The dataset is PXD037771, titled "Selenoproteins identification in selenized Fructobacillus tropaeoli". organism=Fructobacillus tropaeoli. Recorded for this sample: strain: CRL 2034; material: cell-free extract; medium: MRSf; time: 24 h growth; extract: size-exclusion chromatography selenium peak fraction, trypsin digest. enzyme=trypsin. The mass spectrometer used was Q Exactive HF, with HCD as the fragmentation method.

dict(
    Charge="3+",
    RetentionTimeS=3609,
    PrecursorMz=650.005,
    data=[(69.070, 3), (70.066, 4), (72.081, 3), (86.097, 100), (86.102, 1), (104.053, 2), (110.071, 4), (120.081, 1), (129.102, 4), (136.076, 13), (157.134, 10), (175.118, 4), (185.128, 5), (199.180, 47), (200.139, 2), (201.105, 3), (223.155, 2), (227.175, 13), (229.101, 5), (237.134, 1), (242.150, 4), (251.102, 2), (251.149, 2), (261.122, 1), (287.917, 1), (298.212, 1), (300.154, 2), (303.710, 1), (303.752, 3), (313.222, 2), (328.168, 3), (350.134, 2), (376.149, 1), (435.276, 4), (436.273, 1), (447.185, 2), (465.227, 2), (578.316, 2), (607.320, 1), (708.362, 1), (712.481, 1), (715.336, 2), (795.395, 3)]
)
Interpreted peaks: y1 +R 175.118, y3 +IF 435.276, y5 +GD 607.320, y6 +T 708.362, y7 +S 795.395, b2 +II 227.175, b3 +A 298.212, a2 199.180, internal-IA-CO 157.134, internal-IA 185.128, internal-PM-CO 201.105, internal-HI-CO 223.155, internal-PM 229.101, internal-VH 237.134, internal-HI 251.149, internal-YP 261.122, internal-IAD 300.154, internal-PMV 328.168, internal-ADY 350.134, internal-DYP 376.149, internal-ADYP 447.185, internal-PMVH 465.227, immonium P 70.066, immonium V 72.081, immonium L/I 86.097, immonium M 104.053, immonium H 110.071, immonium F 120.081, immonium Y 136.076
Best match: IIADYPMVHISTGDIFR
Confidence: 90%
Lower-ranked matches: -
Calculated monoisotopic mass: 1946.9924 Da; Explained intensity: 90%; Backbone bonds with an ion: 7 of 16; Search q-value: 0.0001; Source protein: Adenylate kinase (adk, A0A3F3H3X8); Position in protein: 22-38; Organism: Fructobacillus tropaeoli